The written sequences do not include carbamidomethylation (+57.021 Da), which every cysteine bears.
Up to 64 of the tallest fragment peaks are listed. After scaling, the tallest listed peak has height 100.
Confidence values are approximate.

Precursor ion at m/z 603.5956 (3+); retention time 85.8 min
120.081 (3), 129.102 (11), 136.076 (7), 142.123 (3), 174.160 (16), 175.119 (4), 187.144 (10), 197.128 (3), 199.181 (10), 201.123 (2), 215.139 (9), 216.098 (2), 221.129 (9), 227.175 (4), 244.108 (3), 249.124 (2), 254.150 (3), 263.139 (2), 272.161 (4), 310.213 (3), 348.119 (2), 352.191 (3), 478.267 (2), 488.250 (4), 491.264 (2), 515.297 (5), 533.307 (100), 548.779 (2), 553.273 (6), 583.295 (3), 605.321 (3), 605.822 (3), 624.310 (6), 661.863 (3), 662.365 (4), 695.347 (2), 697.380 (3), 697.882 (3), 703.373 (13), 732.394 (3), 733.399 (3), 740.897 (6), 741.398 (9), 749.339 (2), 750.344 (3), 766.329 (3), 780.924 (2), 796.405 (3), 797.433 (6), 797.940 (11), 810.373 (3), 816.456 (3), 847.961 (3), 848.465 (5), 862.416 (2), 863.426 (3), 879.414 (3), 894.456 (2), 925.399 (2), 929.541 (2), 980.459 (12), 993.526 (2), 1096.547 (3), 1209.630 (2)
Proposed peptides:
  N[Deamidated]SYVAGQYDDAASYQR | 80%
Observed mass: 1807.765 Da
Annotated peaks:
120.081 3 n/a
129.102 11 n/a
136.076 7 imm(Y)
142.123 3 n/a
174.160 16 n/a
175.119 4 y1
187.144 10 n/a
197.128 3 n/a
199.181 10 n/a
201.123 2 n/a
215.139 9 n/a
216.098 2 n/a
221.129 9 n/a
227.175 4 n/a
244.108 3 n/a
249.124 2 n/a
254.150 3 n/a
263.139 2 n/a
272.161 4 n/a
310.213 3 n/a
348.119 2 b3-H2O
352.191 3 n/a
478.267 2 n/a
488.250 4 n/a
491.264 2 n/a
515.297 5 n/a
533.307 100 n/a
548.779 2 n/a
553.273 6 y4
583.295 3 n/a
605.321 3 n/a
605.822 3 n/a
624.310 6 y5
661.863 3 n/a
662.365 4 n/a
695.347 2 y6
697.380 3 n/a
697.882 3 n/a
703.373 13 n/a
732.394 3 n/a
733.399 3 n/a
740.897 6 n/a
741.398 9 n/a
749.339 2 n/a
750.344 3 n/a
766.329 3 n/a
780.924 2 n/a
796.405 3 n/a
797.433 6 n/a
797.940 11 n/a
810.373 3 y7
816.456 3 n/a
847.961 3 n/a
848.465 5 n/a
862.416 2 n/a
863.426 3 n/a
879.414 3 n/a
894.456 2 n/a
925.399 2 y8
929.541 2 n/a
980.459 12 n/a
993.526 2 n/a
1096.547 3 n/a
1209.630 2 n/a

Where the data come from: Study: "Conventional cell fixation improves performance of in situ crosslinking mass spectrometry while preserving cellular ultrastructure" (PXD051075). Species in the dataset: Escherichia coli and Homo sapiens. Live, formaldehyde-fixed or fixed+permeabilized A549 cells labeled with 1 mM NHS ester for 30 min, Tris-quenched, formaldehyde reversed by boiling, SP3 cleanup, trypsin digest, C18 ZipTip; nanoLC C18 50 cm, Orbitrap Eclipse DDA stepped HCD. Recorded for this sample: strain: A549; material: cells; treatment: no fixation; dose: 1 mM labeling reagent; time: 30 min labeling; medium: Ham's F-12K with 10% FBS. Digestion of the proteins employed trypsin. The instrument in this experiment was Orbitrap Eclipse; ions were fragmented by HCD.